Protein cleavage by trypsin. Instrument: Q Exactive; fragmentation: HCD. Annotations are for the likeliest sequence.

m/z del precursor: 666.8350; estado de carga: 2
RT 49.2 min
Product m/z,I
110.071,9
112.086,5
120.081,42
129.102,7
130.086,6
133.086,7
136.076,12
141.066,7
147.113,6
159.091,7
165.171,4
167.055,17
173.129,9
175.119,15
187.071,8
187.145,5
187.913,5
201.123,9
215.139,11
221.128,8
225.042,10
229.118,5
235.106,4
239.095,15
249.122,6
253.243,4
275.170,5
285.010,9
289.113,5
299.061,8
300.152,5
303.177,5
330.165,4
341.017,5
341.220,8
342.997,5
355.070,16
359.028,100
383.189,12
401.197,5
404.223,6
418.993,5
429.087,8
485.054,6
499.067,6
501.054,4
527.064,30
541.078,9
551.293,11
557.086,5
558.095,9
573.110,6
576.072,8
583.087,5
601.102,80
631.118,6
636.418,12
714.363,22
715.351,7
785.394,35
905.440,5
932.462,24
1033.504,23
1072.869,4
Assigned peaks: 175.119 y1, 303.177 y2, 404.223 y3, 551.293 y4, 714.363 y5, 785.394 y6, 932.462 y7, 1033.504 y8, 187.071 b2, 300.152 b3, 401.197 b4, 383.189 b4-H2O, 330.165 internal DIT, 112.086 immonium R-NH3, 120.081 immonium F, 136.076 immonium Y
Candidate: ADITFAYFTQR, very high, 99%
Precursor error: +3.3 ppm | Bonds covered: 9 of 10 | Measured neutral mass: 1331.655 Da